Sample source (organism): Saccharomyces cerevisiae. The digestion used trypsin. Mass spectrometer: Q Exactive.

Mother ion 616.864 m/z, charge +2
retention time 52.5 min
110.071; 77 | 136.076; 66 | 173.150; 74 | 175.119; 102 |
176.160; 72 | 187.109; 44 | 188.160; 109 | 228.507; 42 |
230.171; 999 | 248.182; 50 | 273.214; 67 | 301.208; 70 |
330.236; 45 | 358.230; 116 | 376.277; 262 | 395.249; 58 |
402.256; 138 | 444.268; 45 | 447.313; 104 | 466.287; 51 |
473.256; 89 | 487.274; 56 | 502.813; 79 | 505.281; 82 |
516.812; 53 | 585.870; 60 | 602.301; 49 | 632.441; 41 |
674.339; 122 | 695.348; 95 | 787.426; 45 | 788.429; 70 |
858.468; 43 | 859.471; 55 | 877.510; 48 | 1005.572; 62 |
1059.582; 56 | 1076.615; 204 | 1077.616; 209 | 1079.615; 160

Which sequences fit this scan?
[TMT6plex]-QDEAIAK[TMT6plex]
Confidence: probable
Competing matches: none

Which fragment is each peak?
{"cleaved tag": 230.171, "a1": 330.236, "b1": 358.230, "y1": 376.277, "y2": 447.313, "b2": 473.256, "b3": 602.301}

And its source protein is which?
Heat shock protein homolog SSE1 (SSE1, P32589), residues 368 to 374.